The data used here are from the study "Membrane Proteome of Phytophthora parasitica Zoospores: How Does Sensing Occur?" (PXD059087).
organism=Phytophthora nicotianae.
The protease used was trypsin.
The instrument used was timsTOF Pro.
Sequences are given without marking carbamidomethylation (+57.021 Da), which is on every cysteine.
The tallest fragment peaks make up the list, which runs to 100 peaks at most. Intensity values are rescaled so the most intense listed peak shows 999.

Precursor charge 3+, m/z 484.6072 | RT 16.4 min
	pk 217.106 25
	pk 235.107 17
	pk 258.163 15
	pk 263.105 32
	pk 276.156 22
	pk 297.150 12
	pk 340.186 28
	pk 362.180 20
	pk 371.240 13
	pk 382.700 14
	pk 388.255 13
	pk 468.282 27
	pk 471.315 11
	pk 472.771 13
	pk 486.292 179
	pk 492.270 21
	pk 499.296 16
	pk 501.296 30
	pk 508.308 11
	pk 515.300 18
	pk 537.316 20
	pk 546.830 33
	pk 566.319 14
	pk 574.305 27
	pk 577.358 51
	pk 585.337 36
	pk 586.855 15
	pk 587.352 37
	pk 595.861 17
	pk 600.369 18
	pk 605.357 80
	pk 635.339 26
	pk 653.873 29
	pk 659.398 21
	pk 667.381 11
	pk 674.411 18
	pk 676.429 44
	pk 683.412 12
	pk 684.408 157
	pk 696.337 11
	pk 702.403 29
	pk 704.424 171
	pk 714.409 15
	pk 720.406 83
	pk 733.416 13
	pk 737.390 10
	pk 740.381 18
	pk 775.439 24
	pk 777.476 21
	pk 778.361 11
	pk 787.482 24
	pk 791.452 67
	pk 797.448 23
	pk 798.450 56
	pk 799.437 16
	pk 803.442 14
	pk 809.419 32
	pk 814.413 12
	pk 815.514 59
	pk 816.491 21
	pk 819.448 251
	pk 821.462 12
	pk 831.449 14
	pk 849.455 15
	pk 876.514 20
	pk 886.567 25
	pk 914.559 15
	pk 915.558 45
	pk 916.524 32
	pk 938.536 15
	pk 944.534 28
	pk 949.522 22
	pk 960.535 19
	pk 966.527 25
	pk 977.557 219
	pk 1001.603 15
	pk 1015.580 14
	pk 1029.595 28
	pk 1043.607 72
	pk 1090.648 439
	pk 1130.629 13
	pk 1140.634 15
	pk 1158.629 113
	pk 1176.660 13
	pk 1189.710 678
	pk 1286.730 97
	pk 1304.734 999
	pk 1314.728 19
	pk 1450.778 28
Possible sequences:
1) FDVITRPHPLEK, 99%
Mods: none | Calculated monoisotopic mass: 1450.7932 Da | Mass error: +4.5 ppm | Share of listed intensity explained: 60% | Bond coverage: 8 of 11 | Measured neutral mass: 1450.800 Da
Fragment annotation:
ion	m/z
y2+	276.16
y4+	486.29
y6+	720.41
y7+	876.51
y8+	977.56
y9+	1090.65
y10+	1189.71
y11+	1304.73
b2+	263.11
b8+	966.53
b10+	1176.66
y4-H2O+	468.28
y6-H2O+	702.40
y8-NH3+	960.54
y9-NH3++	537.32
y11-H2O+	1286.73
b10-H2O+	1158.63
a2+	235.11
int PLE	340.19
int ITR	371.24
int TRPH	492.27
int PHPLE	574.31
Apparently also in the isolation window: GLNPAQAIGK [z=2] - y4+ 388.26, y6+ 587.35, y7+ 684.41, y8+ 798.45